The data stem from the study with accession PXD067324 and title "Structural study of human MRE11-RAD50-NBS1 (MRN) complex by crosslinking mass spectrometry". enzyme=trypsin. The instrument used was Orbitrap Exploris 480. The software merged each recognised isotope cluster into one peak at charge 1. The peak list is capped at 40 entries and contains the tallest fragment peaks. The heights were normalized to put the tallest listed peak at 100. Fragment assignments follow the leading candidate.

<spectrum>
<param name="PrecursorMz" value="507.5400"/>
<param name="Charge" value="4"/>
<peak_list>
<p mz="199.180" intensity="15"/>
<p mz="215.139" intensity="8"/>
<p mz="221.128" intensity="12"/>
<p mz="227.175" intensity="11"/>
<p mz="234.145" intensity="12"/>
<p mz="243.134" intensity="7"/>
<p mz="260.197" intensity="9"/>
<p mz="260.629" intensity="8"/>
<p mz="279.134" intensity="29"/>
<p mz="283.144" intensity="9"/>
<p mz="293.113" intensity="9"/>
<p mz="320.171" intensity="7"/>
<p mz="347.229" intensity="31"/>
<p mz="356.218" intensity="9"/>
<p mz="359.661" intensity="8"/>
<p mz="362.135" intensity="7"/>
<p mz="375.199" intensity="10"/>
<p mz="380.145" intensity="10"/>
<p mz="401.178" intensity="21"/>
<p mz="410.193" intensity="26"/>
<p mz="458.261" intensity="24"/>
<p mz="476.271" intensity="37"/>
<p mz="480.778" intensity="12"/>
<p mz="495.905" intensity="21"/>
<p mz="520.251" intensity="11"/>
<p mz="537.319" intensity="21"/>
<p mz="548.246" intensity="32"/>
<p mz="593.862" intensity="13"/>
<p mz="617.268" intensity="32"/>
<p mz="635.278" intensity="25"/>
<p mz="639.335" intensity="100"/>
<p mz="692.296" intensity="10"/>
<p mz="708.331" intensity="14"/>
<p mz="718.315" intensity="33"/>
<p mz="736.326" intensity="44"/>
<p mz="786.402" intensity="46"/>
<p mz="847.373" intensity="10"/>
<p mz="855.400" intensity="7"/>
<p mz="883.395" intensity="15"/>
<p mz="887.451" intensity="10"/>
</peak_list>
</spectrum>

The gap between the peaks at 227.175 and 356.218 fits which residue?
Gap 129.043: glutamate (E), residue mass 129.043.

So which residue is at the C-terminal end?
Lysine, K.

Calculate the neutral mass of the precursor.
2026.131 Da. Working: subtract the proton mass 1.00728 from the m/z, then multiply by 4.

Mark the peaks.
y2 234.145, y3 347.229, y4 476.271, y8++ 480.778, y9++ 537.319, y10++ 593.862, b2 227.175, b3 356.218, y4-H2O 458.261, a2 199.180

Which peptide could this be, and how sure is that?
{"ILELDQELIKAERELSK": "very strong, 99%"}

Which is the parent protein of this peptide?
DNA repair protein RAD50 (RAD50, Q92878), residues 474 to 490.

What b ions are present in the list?
b2 and b3.